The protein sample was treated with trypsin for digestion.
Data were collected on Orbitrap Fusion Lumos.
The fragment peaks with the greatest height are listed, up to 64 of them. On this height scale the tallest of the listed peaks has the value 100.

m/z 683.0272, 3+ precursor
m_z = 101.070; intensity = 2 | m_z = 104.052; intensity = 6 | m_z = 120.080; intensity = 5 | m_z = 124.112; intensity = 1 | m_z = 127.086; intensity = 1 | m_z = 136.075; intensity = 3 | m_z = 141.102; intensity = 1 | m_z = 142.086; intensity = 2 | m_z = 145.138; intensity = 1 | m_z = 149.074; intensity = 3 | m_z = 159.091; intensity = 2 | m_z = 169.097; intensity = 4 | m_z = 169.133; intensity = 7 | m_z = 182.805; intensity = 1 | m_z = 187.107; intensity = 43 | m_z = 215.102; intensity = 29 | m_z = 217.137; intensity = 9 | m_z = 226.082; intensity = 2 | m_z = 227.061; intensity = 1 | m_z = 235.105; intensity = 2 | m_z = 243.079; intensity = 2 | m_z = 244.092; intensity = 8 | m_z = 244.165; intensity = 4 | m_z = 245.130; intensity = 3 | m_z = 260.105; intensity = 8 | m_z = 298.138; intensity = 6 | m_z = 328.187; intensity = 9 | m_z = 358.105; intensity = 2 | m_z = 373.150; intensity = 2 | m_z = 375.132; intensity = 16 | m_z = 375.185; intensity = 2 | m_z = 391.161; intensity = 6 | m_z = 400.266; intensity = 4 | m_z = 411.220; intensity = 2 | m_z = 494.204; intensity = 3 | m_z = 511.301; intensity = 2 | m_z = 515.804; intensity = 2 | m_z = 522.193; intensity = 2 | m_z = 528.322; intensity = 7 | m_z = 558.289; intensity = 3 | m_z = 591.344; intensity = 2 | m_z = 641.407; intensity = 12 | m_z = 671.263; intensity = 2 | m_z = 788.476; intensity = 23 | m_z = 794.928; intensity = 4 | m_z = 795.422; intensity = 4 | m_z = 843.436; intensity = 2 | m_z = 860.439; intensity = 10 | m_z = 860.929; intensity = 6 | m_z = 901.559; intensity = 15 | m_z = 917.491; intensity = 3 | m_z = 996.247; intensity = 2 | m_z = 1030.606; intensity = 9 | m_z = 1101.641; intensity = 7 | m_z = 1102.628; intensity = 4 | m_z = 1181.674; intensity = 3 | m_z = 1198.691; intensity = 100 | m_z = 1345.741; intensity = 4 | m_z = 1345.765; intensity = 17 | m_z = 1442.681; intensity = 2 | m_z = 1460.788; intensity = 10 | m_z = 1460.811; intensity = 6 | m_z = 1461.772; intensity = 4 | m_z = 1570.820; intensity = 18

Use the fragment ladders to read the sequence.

The 3+ precursor ion, m/z 683.0272, has neutral mass 2046.060 Da.

y ions, from the C-terminus, starting at water plus a proton (19.018):
y2 244.165: +225.147 = maybe K + P; order not shown
y3 400.266: +156.101 = R
y4 528.322: +128.056 = Q
y5 641.407: +113.085 = L/I
y6 788.476: +147.069 = F
y7 901.559: +113.083 = L/I
y8 1030.606: +129.047 = E
y9 1101.641: +71.035 = A
y10 1198.691: +97.050 = P
y11 1345.765: +147.074 = F
y12 1460.788: +115.023 = D
Spacing between the final y ion and MH+: 586.28 = residues left unassigned

In the b series, reading runs from the N-terminus and begins at a proton (1.007):
b2 215.102: +214.095 = maybe D + V; order not shown
b3 328.187: +113.085 = L/I

b 328.187 plus y 1460.788 differs from the neutral mass plus two protons by 259.10 = maybe C(+57.02) + V, or M + Q; order not shown

Putting the steps together: [214.095 Da]L[259.10 Da]DFPAELFLQR[225.147 Da]. This is not a full sequence. I and L are not distinguished.

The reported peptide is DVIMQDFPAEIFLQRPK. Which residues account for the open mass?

- DV: calculated 214.095, observed 214.095
- MQ: calculated 259.099, observed 259.10
- PK: calculated 225.148, observed 225.147
Peptide mass: 2046.061 Da (calculated).

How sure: very high
Explained peaks:
- 101.070: Q immonium
- 104.052: M immonium
- 120.080: F immonium
- 141.102: internal PA-CO
- 169.097: internal PA
- 187.107: a2
- 215.102: b2
- 217.137: internal IM-CO
- 244.092: internal QD
- 244.165: y2
- 245.130: internal IM
- 260.105: internal MQ
- 298.138: internal PAE
- 328.187: b3
- 375.132: internal MQD
- 391.161: internal QDF
- 400.266: y3
- 411.220: internal PAEI
- 511.301: y4-NH3
- 515.804: y8^2
- 528.322: y4
- 558.289: internal PAEIF
- 641.407: y5
- 788.476: y6
- 794.928: y13^2
- 795.422: y13^2 13C
- 860.439: y14^2
- 901.559: y7
- 1030.606: y8
- 1101.641: y9
- 1181.674: y10-NH3
- 1198.691: y10
- 1345.765: y11
- 1460.788: y12